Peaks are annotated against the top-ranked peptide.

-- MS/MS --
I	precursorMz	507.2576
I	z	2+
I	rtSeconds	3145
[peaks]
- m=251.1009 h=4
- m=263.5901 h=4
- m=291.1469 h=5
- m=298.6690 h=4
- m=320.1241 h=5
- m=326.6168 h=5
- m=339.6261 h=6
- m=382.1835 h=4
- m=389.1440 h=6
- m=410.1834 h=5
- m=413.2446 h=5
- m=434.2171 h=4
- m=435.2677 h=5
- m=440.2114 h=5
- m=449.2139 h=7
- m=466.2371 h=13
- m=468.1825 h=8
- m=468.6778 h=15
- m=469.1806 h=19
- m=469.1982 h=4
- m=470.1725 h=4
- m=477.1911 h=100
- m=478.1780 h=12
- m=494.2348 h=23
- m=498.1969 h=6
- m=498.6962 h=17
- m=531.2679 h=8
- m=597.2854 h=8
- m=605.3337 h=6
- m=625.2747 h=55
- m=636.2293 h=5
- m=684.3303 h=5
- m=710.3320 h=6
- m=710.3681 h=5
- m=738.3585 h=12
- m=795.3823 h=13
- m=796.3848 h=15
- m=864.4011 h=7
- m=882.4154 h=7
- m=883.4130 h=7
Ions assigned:
a5: 466.2371
b5: 494.2348
b6: 625.2747
a7: 710.3681
b7: 738.3585
b8: 795.3823
b9-H2O: 864.4011
b9: 882.4154
b9 isotope: 883.4130
Ranking: {"DGALHMIGSL": 0.99}
Mods: none | Elemental formula: C43H72N12O14S | Precursor mass error: -0.5 ppm | Share of listed intensity explained: 31% | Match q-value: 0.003 | From protein: Importin-7 (IPO7, O95373) | Species: Homo sapiens | Cleavage: one end was not made by the enzyme | Order not fixed by the main ion series: D1-H5

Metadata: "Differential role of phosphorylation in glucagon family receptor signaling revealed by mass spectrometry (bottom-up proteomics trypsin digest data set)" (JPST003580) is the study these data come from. Material from Homo sapiens was analysed. Sample conditions: strain: FreeStyle 293-F; material: cells; treatment: glucagon (1-29); dose: 1 µM; time: 10 min. Digested with trypsin.